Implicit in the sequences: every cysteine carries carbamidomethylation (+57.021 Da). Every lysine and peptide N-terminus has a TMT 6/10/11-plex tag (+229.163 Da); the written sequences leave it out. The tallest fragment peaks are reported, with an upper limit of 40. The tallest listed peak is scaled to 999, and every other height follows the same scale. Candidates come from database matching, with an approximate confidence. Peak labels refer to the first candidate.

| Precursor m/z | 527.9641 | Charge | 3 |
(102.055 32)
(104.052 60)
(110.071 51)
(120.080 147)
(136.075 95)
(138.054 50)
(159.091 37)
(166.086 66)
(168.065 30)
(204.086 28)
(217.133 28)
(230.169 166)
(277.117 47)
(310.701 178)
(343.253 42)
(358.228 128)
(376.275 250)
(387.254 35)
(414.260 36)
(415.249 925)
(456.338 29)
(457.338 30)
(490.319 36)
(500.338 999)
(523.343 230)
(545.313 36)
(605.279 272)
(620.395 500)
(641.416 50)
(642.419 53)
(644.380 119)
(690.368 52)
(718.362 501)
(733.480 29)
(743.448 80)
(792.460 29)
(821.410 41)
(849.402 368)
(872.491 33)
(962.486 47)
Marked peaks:
102.06 → Imm-E
104.05 → Imm-M
120.08 → Imm-F
230.17 → tag ion
310.70 → y3++
376.28 → y1+
523.34 → y2+
545.31 → y7-NH3++
605.28 → b3+
620.40 → y3+
690.37 → a4+
718.36 → b4+
733.48 → y4+
821.41 → a5+
849.40 → b5+
962.49 → b6+
Best candidate: DMELMLPFK (high, 99%)
Chemical formula: C67[13C]8H122N12[15N]2O18S2
Monoisotopic mass: 1580.8712 Da
Mass error: -0.5 ppm
Matched intensity: 49%
Bonds covered: 6 of 8
Protein match: Epoxide hydrolase N-terminal domain-containing protein (EPHX1, A0ABI7WRD4)
Location: 553-561
Neutral mass: 1580.870 Da

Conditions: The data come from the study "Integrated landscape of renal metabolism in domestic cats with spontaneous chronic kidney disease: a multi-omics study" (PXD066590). The sample comes from Felis catus. Sample details: material: kidney cortex. Enzyme used for proteolysis: trypsin. Run on Orbitrap Fusion Lumos.